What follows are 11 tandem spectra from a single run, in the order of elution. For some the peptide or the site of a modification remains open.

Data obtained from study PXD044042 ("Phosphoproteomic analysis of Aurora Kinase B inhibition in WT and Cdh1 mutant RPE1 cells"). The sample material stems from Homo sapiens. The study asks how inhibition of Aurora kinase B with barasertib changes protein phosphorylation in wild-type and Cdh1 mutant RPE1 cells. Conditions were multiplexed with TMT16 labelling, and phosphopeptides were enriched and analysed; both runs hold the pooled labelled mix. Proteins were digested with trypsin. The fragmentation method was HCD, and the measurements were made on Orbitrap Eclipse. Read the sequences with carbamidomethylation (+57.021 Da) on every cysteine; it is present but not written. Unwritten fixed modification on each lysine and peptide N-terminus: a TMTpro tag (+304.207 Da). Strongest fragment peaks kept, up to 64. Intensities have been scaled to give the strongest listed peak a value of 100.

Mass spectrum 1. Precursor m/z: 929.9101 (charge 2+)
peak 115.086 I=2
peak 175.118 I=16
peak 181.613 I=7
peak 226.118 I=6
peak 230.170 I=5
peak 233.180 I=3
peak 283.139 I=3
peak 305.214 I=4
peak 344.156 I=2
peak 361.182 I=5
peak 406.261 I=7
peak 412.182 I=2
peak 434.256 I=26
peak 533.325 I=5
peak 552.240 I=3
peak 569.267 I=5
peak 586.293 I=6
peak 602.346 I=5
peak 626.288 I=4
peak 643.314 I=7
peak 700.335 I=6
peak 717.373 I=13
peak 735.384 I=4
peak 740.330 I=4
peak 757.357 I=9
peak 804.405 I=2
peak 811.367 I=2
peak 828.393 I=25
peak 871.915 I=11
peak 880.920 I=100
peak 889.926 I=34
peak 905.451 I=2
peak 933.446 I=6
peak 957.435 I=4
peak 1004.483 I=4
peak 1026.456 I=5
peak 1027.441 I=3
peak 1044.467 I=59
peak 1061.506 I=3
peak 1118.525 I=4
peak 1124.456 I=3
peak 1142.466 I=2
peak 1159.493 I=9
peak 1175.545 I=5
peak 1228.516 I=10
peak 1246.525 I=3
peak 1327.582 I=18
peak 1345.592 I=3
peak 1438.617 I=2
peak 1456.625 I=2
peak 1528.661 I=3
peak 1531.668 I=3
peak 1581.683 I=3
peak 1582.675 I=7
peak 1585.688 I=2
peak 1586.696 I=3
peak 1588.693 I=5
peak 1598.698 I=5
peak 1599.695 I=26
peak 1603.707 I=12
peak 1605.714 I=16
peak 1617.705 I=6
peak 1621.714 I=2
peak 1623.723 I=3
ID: EVS[+79.9663]DSEAGGGPQGER
Probability correct: 99%
Precursor mass error: -0.5 ppm
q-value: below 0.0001
Explained peaks: y1 (175.12) | internal-PQ (226.12) | internal-GPQ (283.14) | cleaved tag (305.21) | y3-NH3 (344.16) | y3 (361.18) | a1 (406.26) | internal-PQGE (412.18) | b1 (434.26) | b2 (533.33) | y5-NH3 (569.27) | y5 (586.29) | b3-H3PO4 (602.35) | y6-NH3 (626.29) | y6 (643.31) | b4-H3PO4 (717.37) | y8-NH3 (740.33) | y8 (757.36) | b5-H3PO4 (804.41) | y9-NH3 (811.37) | y9 (828.39) | precursor-H3PO4++ (880.92) | b6-H3PO4 (933.45) | y10 (957.44) | b7-H3PO4 (1004.48) | y11-H2O (1026.46) | y11-NH3 (1027.44) | y11 (1044.47) | b8-H3PO4 (1061.51) | b9-H3PO4 (1118.53) | y12-NH3 (1142.47) | b10-H3PO4 (1175.55) | y13-H3PO4 (1228.52) | y14-H3PO4 (1327.58)

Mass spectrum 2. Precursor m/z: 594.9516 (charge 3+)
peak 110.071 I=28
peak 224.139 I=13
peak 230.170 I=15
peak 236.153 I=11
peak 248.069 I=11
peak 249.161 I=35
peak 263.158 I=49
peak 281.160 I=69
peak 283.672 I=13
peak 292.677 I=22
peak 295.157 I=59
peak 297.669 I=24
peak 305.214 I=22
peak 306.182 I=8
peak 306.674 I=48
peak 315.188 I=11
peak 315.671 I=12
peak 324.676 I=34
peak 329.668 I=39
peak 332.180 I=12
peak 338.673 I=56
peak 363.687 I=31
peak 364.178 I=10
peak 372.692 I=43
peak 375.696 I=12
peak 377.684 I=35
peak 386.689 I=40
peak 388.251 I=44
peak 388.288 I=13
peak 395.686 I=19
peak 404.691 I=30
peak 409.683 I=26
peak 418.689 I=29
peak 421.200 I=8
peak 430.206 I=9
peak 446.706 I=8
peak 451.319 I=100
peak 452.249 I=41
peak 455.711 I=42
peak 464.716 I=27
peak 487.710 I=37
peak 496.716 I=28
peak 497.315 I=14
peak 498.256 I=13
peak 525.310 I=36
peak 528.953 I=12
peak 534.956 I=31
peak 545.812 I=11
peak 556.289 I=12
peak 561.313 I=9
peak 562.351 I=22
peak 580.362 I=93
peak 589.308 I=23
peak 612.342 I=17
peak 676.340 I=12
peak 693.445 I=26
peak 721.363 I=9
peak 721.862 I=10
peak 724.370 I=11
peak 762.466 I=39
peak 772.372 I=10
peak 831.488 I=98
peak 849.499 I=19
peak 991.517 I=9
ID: M[+15.9949]HSCSS[+79.9663]LEK
Probability correct: 90%
Other possibilities: M[+15.9949]HSCS[+79.9663]SLEK 5%
Localization is not certain.
Precursor mass error: -0.5 ppm
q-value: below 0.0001
Explained peaks (top candidate): immonium H (110.07) | b2++ (295.16) | cleaved tag (305.21) | b3-H2O++ (329.67) | b3++ (338.67) | b4-H2O++ (409.68) | b4++ (418.69) | y1 (451.32) | b1 (452.25) | b6-H3PO4++ (496.72) | b2-CH4SO (525.31) | a2 (561.31) | y2-H2O (562.35) | y2 (580.36) | b2 (589.31) | b3-CH4SO (612.34) | b3 (676.34) | y3 (693.45) | y4-H3PO4 (762.47) | b4-CH4SO (772.37) | y5-H3PO4 (849.50)

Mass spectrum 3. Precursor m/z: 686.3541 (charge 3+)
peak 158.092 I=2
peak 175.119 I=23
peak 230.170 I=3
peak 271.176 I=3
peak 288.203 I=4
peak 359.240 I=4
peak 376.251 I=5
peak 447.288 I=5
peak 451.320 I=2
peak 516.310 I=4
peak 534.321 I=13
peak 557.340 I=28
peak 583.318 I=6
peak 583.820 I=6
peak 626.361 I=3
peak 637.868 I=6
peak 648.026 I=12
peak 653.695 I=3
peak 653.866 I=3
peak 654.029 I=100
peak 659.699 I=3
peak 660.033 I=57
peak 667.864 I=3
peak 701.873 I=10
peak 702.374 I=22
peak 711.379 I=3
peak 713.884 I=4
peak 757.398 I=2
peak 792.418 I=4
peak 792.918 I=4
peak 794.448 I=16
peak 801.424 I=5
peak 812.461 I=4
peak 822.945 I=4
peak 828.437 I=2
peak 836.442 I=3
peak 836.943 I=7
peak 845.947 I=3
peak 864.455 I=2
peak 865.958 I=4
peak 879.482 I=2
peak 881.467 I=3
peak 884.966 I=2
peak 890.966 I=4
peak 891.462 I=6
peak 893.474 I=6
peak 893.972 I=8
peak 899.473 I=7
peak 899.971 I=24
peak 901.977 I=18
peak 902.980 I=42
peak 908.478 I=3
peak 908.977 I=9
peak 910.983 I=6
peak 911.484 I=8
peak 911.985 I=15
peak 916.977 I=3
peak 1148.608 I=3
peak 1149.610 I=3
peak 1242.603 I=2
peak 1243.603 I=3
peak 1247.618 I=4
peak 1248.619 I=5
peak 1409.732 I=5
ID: AASPYSQRPAS[+79.9663]PTAIR
Probability correct: 98%
Precursor mass error: -1.1 ppm
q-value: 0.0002
Explained peaks: y1-NH3 (158.09) | y1 (175.12) | y2-NH3 (271.18) | y2 (288.20) | y3 (359.24) | b1 (376.25) | b2 (447.29) | b3-H2O (516.31) | b3 (534.32) | y5 (557.34) | b8++ (583.32) | b8++ iso1 (583.82) | y6-H3PO4 (626.36) | precursor-H3PO4+++ (653.70) | b11-H3PO4++ (701.87) | y15-H3PO4++ (792.42) | y15-H3PO4++ iso1 (792.92) | b14-H3PO4++ (836.44) | b6 (881.47) | b8-NH3 (1148.61) | b8-NH3 iso1 (1149.61)

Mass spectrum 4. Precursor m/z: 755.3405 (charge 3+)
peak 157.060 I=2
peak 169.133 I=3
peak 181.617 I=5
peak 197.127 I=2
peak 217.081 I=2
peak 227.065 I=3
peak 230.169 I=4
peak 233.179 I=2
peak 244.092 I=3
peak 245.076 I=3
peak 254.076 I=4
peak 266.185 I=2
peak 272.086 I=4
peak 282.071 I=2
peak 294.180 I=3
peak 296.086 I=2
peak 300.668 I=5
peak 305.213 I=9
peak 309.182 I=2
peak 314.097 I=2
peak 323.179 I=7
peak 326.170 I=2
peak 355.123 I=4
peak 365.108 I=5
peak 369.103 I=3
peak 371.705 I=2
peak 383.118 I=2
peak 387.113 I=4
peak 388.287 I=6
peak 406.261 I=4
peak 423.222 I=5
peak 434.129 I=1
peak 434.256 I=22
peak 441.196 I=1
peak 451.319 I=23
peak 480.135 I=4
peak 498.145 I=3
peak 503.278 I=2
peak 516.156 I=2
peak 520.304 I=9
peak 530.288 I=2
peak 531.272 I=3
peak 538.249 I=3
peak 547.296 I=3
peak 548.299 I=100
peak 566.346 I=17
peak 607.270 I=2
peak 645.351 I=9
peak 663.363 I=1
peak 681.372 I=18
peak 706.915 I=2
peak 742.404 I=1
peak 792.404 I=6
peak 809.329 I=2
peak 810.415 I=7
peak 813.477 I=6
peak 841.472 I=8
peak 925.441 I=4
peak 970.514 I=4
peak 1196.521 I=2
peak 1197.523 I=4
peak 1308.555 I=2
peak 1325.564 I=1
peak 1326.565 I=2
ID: ENPPVEDS[+79.9663]SDEDDK
Probability correct: 55%
Other possibilities: ENPPVEDSS[+79.9663]DEDDK 45%
Localization is not certain.
Explained peaks (top candidate): internal-PV-CO (169.13) | internal-PV (197.13) | internal-ED-CO (217.08) | internal-ED-H2O (227.07) | internal-ED (245.08) | internal-PPV (294.18) | cleaved tag (305.21) | internal-PVE (326.17) | a1 (406.26) | internal-PPVE (423.22) | b1 (434.26) | internal-PVED (441.20) | y1 (451.32) | a2 (520.30) | b2-H2O (530.29) | b2-NH3 (531.27) | internal-PPVED (538.25) | b2 (548.30) | y2 (566.35) | b3 (645.35) | y3-H2O (663.36) | y3 (681.37) | b4 (742.40) | y4-H2O (792.40) | y4 (810.42) | a5 (813.48) | b5 (841.47) | y5 (925.44) | b6 (970.51) | y8-H3PO4 (1196.52) | y9-H3PO4 (1325.56) | y9-H3PO4 iso1 (1326.57)

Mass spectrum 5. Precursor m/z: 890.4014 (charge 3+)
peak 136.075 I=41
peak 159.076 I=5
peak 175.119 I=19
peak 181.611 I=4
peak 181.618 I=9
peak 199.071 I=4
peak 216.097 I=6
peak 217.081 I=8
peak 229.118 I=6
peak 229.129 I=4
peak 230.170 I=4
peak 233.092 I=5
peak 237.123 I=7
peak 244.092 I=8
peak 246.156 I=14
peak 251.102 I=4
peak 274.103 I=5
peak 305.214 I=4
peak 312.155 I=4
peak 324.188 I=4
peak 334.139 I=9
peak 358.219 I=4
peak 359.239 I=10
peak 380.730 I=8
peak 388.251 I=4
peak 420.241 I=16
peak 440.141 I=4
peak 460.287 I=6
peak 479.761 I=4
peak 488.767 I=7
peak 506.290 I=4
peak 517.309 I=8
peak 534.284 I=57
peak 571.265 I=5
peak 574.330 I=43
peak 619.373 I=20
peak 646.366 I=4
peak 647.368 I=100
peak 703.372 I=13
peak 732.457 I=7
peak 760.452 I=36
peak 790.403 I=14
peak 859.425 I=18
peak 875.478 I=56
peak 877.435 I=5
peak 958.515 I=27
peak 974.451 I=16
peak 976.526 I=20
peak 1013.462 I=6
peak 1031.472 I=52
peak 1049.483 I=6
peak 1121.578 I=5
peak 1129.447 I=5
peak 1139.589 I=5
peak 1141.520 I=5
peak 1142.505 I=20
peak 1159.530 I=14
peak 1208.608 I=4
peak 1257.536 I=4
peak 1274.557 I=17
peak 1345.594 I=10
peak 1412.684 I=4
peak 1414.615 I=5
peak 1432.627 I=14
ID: DNLLDTYSADQGDS[+79.9663]SEGGTLAR
Probability correct: 95%
Precursor mass error: -0.1 ppm
Explained peaks: immonium Y (136.08) | internal-SA (159.08) | y1 (175.12) | internal-DT-H2O (199.07) | internal-GGT (216.10) | internal-DT (217.08) | internal-LD (229.12) | y2-NH3 (229.13) | internal-YS-H2O (233.09) | internal-DQ (244.09) | y2 (246.16) | internal-YS (251.10) | internal-SAD (274.10) | cleaved tag (305.21) | y3 (359.24) | b1 (420.24) | y4 (460.29) | a2 (506.29) | y5 (517.31) | b2 (534.28) | y6 (574.33) | a3 (619.37) | b3 (647.37) | y7 (703.37) | a4 (732.46) | b4 (760.45) | y8 (790.40) | y9-H3PO4 (859.43) | b5 (875.48) | b6-H2O (958.52) | y10-H3PO4 (974.45) | b6 (976.53) | y11-H3PO4 (1031.47) | b7-H2O (1121.58) | y11 (1129.45) | b7 (1139.59) | y12-H3PO4 (1159.53) | b8-H2O (1208.61) | y13-H3PO4 (1274.56) | y14-H3PO4 (1345.59) | b10 (1412.68) | y15-H3PO4 (1432.63)

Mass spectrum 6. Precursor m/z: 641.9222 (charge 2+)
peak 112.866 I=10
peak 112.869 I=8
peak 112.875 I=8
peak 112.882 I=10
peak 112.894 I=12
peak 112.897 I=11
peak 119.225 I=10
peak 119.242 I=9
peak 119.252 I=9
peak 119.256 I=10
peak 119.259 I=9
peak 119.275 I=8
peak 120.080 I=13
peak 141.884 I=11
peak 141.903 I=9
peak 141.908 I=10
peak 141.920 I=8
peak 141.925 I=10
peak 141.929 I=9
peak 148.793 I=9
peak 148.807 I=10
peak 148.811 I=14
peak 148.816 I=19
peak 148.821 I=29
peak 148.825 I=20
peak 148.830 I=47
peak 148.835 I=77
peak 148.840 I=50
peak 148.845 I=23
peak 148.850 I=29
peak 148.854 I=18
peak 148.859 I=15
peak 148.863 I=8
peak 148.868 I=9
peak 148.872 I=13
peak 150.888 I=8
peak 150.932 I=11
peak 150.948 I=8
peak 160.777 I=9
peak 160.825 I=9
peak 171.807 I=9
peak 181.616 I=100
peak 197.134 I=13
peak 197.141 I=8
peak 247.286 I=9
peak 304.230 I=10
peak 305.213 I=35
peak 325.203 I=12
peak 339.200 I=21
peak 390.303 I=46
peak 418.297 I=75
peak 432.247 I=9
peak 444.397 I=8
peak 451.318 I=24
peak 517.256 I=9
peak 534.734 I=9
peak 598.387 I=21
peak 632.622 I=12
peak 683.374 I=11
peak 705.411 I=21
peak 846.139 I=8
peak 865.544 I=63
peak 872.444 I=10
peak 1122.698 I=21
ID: LIRPRAPR
Probability correct: 60%
Explained peaks: cleaved tag (305.21) | a1 (390.30) | b1 (418.30) | y7 (865.54)

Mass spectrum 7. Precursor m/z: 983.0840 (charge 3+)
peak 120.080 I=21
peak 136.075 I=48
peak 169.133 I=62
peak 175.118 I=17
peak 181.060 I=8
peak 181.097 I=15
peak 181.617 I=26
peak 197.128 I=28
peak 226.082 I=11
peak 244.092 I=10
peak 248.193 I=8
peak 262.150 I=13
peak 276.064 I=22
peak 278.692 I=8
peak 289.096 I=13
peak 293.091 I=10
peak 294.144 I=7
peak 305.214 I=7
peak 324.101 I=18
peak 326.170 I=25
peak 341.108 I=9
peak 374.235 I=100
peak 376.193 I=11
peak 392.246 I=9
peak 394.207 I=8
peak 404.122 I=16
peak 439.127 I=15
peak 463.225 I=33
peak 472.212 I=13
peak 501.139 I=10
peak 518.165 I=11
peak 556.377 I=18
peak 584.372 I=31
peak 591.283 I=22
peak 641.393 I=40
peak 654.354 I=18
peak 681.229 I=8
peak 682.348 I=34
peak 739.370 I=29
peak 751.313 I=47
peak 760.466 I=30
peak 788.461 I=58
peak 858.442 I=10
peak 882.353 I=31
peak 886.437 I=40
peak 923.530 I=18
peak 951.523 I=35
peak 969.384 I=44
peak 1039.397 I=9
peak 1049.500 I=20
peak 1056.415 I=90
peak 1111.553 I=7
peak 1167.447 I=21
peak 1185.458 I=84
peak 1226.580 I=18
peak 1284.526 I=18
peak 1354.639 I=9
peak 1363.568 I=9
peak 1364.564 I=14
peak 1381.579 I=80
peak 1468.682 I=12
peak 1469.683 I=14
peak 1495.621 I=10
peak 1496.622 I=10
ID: S[+79.9663]PLGFYCDQNPVESSMCQSNSR
Probability correct: 99%
Precursor mass error: -0.2 ppm
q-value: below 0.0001
Explained peaks: immonium F (120.08) | immonium Y (136.08) | internal-PV-CO (169.13) | y1 (175.12) | internal-PV (197.13) | internal-DQ (244.09) | y2 (262.15) | internal-CD (276.06) | internal-CQ (289.10) | cleaved tag (305.21) | internal-YC (324.10) | internal-PVE (326.17) | y3 (376.19) | internal-CDQ (404.12) | internal-YCD (439.13) | y4 (463.23) | b1 (472.21) | internal-CDQN (518.17) | b3-H3PO4 (584.37) | y5 (591.28) | b4-H3PO4 (641.39) | a3 (654.35) | b3 (682.35) | b4 (739.37) | y6 (751.31) | b5-H3PO4 (788.46) | a5 (858.44) | y7 (882.35) | b5 (886.44) | b6-H3PO4 (951.52) | y8 (969.38) | y9-NH3 (1039.40) | b6 (1049.50) | y9 (1056.42) | b7-H3PO4 (1111.55) | y10-H2O (1167.45) | y10 (1185.46) | b8-H3PO4 (1226.58) | y11 (1284.53) | b9-H3PO4 (1354.64) | y12-H2O (1363.57) | y12-NH3 (1364.56) | y12 (1381.58) | b10-H3PO4 (1468.68) | b10-H3PO4 iso1 (1469.68) | y13 (1495.62) | y13 iso1 (1496.62)

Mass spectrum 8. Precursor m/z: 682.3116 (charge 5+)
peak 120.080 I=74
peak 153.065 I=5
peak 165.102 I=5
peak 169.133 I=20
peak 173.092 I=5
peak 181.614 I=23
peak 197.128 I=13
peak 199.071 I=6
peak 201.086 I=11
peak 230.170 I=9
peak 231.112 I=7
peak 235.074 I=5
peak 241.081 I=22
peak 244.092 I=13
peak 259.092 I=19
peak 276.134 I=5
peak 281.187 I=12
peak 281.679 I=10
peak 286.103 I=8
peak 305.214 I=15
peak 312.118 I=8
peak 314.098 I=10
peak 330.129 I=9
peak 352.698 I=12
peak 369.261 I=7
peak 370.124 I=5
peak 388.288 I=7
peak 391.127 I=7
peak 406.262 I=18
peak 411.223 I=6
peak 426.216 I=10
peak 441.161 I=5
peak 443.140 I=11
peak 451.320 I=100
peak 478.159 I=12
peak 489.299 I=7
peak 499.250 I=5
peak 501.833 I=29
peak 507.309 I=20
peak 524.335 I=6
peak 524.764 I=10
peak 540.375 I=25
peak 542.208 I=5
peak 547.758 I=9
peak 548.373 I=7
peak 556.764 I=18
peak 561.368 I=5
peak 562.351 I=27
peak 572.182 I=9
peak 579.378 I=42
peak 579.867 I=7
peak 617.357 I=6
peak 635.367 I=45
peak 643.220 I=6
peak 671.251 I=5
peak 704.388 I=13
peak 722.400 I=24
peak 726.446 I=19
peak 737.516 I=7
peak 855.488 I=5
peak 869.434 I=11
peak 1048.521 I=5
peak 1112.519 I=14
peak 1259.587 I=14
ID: TTQSM[+15.9949]QDFPVVDS[+79.9663]EEEAEEEFQK
Probability correct: 99%
Precursor mass error: -2.4 ppm
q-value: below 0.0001
Explained peaks: immonium F (120.08) | internal-PV-CO (169.13) | internal-EA-CO (173.09) | internal-PV (197.13) | internal-EA (201.09) | internal-SM[+15.9949] (235.07) | internal-EE-H2O (241.08) | internal-QD (244.09) | internal-EE (259.09) | internal-FQ (276.13) | y2-NH3++ (281.68) | cleaved tag (305.21) | internal-EEA-H2O (312.12) | internal-EEA (330.13) | internal-M[+15.9949]QD (391.13) | b1 (406.26) | internal-PVVD (411.22) | y1 (451.32) | internal-SM[+15.9949]QD (478.16) | b2-H2O (489.30) | b2 (507.31) | y2-H2O (561.37) | y2-NH3 (562.35) | y2 (579.38) | b3-H2O (617.36) | b3 (635.37) | b4-H2O (704.39) | b4 (722.40) | y3 (726.45) | y4 (855.49) | b5 (869.43) | b7-CH4SO (1048.52) | b7 (1112.52) | b8 (1259.59)

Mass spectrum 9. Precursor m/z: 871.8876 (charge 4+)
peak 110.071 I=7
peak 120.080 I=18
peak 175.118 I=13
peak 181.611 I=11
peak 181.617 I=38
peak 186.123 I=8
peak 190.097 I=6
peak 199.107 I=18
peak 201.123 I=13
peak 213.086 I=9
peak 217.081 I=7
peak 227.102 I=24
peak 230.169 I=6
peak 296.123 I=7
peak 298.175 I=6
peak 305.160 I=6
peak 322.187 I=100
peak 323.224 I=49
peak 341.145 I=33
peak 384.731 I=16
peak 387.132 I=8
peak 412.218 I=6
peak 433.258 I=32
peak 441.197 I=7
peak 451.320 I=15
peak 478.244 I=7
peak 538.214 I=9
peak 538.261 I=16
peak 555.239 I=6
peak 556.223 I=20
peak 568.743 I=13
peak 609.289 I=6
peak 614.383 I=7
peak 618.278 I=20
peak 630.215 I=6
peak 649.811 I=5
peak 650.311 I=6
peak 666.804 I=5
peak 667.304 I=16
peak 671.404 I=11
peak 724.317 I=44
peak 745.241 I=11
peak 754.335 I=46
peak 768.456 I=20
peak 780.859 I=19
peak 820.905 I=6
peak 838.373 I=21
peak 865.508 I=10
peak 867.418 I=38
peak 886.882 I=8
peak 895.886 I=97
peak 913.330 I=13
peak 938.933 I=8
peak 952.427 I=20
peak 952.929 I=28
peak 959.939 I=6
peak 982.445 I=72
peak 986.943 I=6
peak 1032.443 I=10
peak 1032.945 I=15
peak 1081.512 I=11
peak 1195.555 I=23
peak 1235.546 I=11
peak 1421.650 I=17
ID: DDFDHDSVPDIDDICPENVDISETDFR
Probability correct: 99%
Precursor mass error: -0.2 ppm
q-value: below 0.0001
Explained peaks: immonium H (110.07) | immonium F (120.08) | y1 (175.12) | internal-PE-CO (199.11) | internal-IS (201.12) | internal-PD (213.09) | internal-SE (217.08) | internal-PE (227.10) | y2-NH3 (305.16) | y2 (322.19) | internal-PEN (341.15) | internal-CPE (387.13) | internal-PDID (441.20) | y4 (538.26) | internal-PENVD (555.24) | internal-PDIDD (556.22) | b7++ (568.74) | b8++ (618.28) | b9++ (666.80) | y5 (667.30) | b10++ (724.32) | y6 (754.34) | b11++ (780.86) | b12++ (838.37) | y7 (867.42) | b13-H2O++ (886.88) | b13++ (895.89) | b14++ (952.43) | b14++ iso1 (952.93) | y8 (982.45) | b15++ (1032.44) | b15++ iso1 (1032.95) | y9 (1081.51) | y10 (1195.56) | b8 (1235.55) | y12 (1421.65)

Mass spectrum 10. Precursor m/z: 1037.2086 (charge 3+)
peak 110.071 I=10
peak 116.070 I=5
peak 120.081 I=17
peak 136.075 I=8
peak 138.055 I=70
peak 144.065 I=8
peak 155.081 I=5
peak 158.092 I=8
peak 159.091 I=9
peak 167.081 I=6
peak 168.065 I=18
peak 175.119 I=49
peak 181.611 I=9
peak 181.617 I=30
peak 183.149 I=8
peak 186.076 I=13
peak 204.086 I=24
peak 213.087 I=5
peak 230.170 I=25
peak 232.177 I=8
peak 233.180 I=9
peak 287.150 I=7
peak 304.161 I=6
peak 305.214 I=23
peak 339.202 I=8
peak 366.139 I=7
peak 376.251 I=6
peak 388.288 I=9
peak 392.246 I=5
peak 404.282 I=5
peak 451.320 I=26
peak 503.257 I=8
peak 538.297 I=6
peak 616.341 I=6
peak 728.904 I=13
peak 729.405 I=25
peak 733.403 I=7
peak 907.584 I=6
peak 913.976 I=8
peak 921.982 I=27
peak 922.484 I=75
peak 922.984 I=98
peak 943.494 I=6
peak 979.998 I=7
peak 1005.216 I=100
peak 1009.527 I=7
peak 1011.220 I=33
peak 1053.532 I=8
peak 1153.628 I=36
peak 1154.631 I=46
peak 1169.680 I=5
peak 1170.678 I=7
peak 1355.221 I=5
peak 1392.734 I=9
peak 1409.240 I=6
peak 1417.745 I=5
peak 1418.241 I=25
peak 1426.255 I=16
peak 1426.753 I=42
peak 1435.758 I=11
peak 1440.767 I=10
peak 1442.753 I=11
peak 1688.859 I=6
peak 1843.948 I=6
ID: SKT[+79.9663]FDWAEFRPIQQALAQER
Probability correct: 90%
Other possibilities: S[+79.9663]KTFDWAEFRPIQQALAQER 10%
Localization is not certain.
Precursor mass error: -0.1 ppm
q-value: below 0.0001
Explained peaks (top candidate): immonium F (120.08) | y1-NH3 (158.09) | immonium W (159.09) | y1 (175.12) | y2 (304.16) | cleaved tag (305.21) | b1 (392.25) | y4 (503.26) | y5 (616.34) | y12++ (728.90) | b3-H3PO4 (907.58) | y15++ (921.98) | y8 (943.49) | y10 (1153.63) | y10 iso1 (1154.63) | b5-H3PO4 (1169.68) | b5-H3PO4 iso1 (1170.68)

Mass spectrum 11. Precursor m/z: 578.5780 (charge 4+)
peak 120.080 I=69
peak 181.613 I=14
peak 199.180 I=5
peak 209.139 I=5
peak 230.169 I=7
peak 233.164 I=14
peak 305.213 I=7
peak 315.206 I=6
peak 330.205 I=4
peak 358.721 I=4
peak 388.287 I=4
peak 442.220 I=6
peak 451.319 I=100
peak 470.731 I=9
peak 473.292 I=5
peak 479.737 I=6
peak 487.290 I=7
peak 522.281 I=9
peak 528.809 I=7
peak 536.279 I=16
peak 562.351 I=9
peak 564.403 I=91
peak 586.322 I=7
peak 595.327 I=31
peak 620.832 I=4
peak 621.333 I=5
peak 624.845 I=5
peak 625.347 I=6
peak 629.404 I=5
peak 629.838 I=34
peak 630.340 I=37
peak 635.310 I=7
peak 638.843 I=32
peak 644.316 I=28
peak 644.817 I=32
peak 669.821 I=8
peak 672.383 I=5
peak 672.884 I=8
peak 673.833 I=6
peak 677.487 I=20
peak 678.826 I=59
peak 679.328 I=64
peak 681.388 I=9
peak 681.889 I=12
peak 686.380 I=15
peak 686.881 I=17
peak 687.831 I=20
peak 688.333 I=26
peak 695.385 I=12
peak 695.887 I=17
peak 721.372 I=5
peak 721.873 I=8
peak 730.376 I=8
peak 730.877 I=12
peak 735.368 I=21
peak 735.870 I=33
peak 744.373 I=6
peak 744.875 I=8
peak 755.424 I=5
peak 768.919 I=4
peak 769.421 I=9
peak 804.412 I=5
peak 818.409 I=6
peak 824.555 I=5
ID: RVS[+79.9663]SSGLTDSLFILK
Probability correct: 85%
Other possibilities: RVSS[+79.9663]SGLTDSLFILK 10%
Localization is not certain.
Precursor mass error: -0.7 ppm
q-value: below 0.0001
Explained peaks (top candidate): immonium F (120.08) | cleaved tag (305.21) | b3-H3PO4++ (315.21) | b4-H3PO4++ (358.72) | b5-H2O++ (442.22) | y1 (451.32) | b6-H2O++ (470.73) | b6++ (479.74) | b7-H3PO4++ (487.29) | b7++ (536.28) | y2 (564.40) | b9-H3PO4++ (595.33) | b3-H3PO4 (629.40) | b9-H2O++ (635.31) | b10-H3PO4++ (638.84) | b9++ (644.32) | b9++ iso1 (644.82) | y3 (677.49) | b10-H2O++ (678.83) | b10-H2O++ iso1 (679.33) | b10++ (687.83) | b10++ iso1 (688.33) | b11-H3PO4++ (695.39) | b11-H3PO4++ iso1 (695.89) | b11-H2O++ (735.37) | b11-H2O++ iso1 (735.87) | b11++ (744.37) | b11++ iso1 (744.88) | b12-H3PO4++ (768.92) | y4 (824.56)